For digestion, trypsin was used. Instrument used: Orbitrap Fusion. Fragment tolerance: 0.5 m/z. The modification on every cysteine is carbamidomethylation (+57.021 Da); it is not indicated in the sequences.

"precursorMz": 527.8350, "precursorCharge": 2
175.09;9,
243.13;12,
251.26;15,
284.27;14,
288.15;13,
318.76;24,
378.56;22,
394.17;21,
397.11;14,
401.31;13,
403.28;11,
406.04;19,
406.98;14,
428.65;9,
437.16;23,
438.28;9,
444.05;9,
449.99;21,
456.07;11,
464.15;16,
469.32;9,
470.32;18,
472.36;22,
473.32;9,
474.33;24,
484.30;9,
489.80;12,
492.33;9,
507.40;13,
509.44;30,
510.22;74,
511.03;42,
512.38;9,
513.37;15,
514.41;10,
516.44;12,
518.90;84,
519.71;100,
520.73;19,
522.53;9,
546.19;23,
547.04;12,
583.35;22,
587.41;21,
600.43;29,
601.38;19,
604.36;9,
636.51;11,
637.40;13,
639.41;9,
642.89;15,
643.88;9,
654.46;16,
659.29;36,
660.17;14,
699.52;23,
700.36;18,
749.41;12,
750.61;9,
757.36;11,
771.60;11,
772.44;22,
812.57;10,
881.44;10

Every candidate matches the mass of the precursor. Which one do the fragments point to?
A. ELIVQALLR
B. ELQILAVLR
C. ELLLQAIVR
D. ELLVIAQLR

A
Matches among the b and y ions: 11 for A, 6 for B, 6 for C and 8 for D.

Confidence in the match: 99%
Ions assigned: 175.09 y1 | 243.13 b2 | 288.15 y2 | 401.31 y3 | 472.36 y4 | 473.32 y4 iso1 | 518.90 precursor-H2O++ | 519.71 precursor-NH3++ | 583.35 b5 | 600.43 y5 | 637.40 b6-NH3 | 654.46 b6 | 699.52 y6 | 812.57 y7